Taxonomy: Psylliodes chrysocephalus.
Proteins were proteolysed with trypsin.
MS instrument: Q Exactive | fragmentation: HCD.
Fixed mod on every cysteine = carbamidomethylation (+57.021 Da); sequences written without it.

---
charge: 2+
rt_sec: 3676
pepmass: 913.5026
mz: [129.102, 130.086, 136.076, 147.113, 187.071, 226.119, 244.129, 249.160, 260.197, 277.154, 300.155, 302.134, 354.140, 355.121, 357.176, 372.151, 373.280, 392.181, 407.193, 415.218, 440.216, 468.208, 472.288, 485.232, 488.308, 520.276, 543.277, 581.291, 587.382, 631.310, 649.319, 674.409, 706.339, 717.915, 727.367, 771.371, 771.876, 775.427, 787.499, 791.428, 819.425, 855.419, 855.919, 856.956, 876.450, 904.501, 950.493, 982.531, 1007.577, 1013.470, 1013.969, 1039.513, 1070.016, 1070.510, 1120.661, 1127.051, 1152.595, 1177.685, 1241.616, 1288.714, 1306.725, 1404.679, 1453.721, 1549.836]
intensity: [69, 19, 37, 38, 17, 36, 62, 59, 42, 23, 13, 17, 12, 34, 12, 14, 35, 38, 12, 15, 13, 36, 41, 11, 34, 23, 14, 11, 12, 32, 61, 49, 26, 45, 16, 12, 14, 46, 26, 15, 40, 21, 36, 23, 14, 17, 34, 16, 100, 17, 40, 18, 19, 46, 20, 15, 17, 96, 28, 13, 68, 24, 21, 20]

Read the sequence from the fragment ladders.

The 2+ precursor ion, m/z 913.5026, has neutral mass 1824.991 Da.

y fragments, read from the C-terminus, starting with one water and one proton (19.018):
y1 147.113: +128.095 = K
y2 260.197: +113.084 = L/I
y3 373.280: +113.083 = L/I
y4 488.308: +115.028 = D
y5 587.382: +99.074 = V
y6 674.409: +87.027 = S
y7 787.499: +113.090 = L/I
y9 1007.577: +220.078 = a gap consistent with G + Y
y10 1120.661: +113.084 = L/I
y11 1177.685: +57.024 = G
y12 1306.725: +129.040 = E
y14 1549.836: +243.111 = a gap consistent with D + K, or G + W
Delta mass, final y ion to intact peptide (MH+): 276.16 = a gap consistent with L/I + Y

Beginning at a proton (1.007), read the b ions from the N-terminus:
b2 277.154: +276.147 = a gap consistent with L/I + Y
b3 392.181: +115.027 = D
b4 520.276: +128.095 = K
b5 649.319: +129.043 = E
b6 706.339: +57.020 = G
b7 819.425: +113.086 = L/I
b8 876.450: +57.025 = G
b9 1039.513: +163.063 = Y
b10 1152.595: +113.082 = L/I
b? 1453.721: +301.126 = a gap consistent with D + W
Remainder from the last b ion to MH+ minus water: 354.27 = a gap that this step does not resolve

These steps get as far as [gap 276.147]DKEGLGYLSVDLLK, leaving the gaps open. Leu and Ile weigh the same, so both are written L.

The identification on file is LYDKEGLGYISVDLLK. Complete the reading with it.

LY accounts for the 276.147 gap (calc. 276.147).
Total: 1824.987 Da calculated, 1824.991 Da from the precursor.

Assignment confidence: firm, 99%
Labelled peaks: 129.102 -> y1-H2O | 130.086 -> y1-NH3 | 136.076 -> Imm-Y | 147.113 -> y1 | 187.071 -> internal-EG | 244.129 -> internal-DK | 249.160 -> a2 | 260.197 -> y2 | 277.154 -> b2 | 300.155 -> internal-EGL | 302.134 -> internal-SVD | 357.176 -> internal-EGLG | 373.280 -> y3 | 392.181 -> b3 | 407.193 -> internal-YDK | 415.218 -> internal-ISVD | 488.308 -> y4 | 520.276 -> b4 | 587.382 -> y5 | 631.310 -> b5-H2O | 649.319 -> b5 | 674.409 -> y6 | 706.339 -> b6 | 717.915 -> y13 2+ | 727.367 -> b13 2+ | 775.427 -> y14 2+ | 787.499 -> y7 | 791.428 -> a7 | 819.425 -> b7 | 856.956 -> y15 2+ | 876.450 -> b8 | 904.501 -> prec-H2O 2+ | 1007.577 -> y9 | 1039.513 -> b9 | 1120.661 -> y10 | 1152.595 -> b10 | 1177.685 -> y11 | 1288.714 -> y12-H2O | 1306.725 -> y12 | 1453.721 -> b13 | 1549.836 -> y14